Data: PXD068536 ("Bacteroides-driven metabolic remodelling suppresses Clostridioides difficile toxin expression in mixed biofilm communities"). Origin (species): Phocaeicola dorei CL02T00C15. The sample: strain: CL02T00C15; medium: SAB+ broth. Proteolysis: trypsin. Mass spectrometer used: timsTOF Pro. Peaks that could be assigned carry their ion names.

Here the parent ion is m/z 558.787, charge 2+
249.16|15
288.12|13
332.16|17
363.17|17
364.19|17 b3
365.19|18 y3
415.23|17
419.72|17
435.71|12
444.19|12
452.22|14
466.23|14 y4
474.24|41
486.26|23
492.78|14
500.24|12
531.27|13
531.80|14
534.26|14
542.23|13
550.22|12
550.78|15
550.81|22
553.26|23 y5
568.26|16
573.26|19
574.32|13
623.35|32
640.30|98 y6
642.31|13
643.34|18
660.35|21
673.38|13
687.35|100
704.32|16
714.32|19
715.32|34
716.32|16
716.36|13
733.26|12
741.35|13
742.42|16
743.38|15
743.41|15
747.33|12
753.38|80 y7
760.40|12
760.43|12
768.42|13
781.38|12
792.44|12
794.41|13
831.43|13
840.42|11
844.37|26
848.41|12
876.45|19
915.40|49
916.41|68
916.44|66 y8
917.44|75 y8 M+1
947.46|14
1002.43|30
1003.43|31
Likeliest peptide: SIYLSSTMSK [0.99]
Modifications: none; Calculated monoisotopic mass: 1115.5533 Da; Explained intensity: 26%; Cleavages seen: 6 of 9; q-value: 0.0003; From protein: Large ribosomal subunit protein uL1 (rplA, A0A5C6KYR9); Precursor neutral mass: 1115.559 Da; Stretches of unproven order: S1-I2, M8-K10